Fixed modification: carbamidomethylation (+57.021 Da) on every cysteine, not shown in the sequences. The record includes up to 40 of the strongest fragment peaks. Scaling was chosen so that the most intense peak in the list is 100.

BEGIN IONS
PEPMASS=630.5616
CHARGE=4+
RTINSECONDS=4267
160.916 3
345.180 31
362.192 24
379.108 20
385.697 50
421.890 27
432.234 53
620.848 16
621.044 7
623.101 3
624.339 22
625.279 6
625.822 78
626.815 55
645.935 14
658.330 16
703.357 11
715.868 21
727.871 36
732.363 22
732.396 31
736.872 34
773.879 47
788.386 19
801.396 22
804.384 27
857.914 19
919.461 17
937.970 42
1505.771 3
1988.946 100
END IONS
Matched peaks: none made
Sequences that fit: no reliable match

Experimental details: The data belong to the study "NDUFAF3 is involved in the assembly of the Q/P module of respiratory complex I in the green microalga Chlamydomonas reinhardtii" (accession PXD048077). The sample under study is from Chlamydomonas reinhardtii. Sample details: material: purified mitochondria; extract: immunoprecipitation eluate. Digestion protease: trypsin. Acquisition instrument: Q Exactive.